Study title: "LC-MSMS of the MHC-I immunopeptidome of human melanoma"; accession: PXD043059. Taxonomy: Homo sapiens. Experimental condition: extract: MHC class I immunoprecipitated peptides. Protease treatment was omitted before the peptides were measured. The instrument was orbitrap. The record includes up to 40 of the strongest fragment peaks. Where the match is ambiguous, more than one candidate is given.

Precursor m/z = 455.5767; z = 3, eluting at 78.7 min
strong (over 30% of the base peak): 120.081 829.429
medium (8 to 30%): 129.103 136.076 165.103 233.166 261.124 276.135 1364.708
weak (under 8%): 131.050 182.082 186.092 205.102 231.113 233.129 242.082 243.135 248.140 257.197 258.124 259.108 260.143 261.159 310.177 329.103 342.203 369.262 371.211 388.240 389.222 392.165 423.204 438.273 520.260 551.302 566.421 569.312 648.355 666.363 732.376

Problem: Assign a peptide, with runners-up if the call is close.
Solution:
* FQFIPYMKKY (confidence 0.99)

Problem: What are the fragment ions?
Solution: 120.081 is imm F, 136.076 is imm Y, 182.082 is y1, 233.129 is internal PY-CO, 233.166 is internal FI-CO, 248.140 is a2, 257.197 is internal KK, 258.124 is b2-H2O, 259.108 is b2-NH3, 260.143 is internal MK, 261.124 is internal PY, 261.159 is internal FI, 276.135 is b2, 310.177 is y2, 388.240 is internal MKK, 389.222 is internal QFI, 392.165 is internal PYM, 423.204 is b3, 438.273 is y3, 520.260 is internal PYMK, 551.302 is y4-H2O, 569.312 is y4, 648.355 is internal PYMKK, 732.376 is y5, 829.429 is y6, 1364.708 is p

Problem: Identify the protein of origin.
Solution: Methylsterol monooxygenase 1 (MSMO1, Q15800), residues 72 to 81.

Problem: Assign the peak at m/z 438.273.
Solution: m/z 438.273 represents y3, namely the last 3 residues (KKY), charge 1+.

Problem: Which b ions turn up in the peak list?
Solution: b2 and b3.